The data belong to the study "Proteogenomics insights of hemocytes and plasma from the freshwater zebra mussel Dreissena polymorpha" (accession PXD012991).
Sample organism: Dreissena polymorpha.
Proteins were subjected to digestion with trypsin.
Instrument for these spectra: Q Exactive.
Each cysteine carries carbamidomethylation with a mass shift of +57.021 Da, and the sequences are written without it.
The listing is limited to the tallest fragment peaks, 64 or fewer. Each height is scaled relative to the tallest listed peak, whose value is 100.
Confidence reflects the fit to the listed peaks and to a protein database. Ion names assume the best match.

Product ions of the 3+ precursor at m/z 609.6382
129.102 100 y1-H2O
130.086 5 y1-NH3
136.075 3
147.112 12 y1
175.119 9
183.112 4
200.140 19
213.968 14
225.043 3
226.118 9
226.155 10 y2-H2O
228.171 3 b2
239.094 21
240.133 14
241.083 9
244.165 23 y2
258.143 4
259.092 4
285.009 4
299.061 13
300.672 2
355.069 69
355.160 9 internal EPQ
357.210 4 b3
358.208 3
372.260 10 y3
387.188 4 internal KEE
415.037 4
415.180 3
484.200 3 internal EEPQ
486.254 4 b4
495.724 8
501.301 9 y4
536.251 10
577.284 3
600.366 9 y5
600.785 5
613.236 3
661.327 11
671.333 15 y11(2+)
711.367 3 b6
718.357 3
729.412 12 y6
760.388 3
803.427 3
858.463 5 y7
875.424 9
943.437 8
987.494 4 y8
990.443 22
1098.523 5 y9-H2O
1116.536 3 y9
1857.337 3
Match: VKEEPQEEEEVEKPK - confident, 99%
Mods: none
Molecular formula: C78H127N19O31
Monoisotopic mass: 1825.8945 Da
Mass error: -1.0 ppm
Intensity explained: 45%
Bond coverage: 12 of 14
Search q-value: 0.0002
Precursor neutral mass: 1825.893 Da
Order not fixed by the main ion series: V1-K2, P5-Q6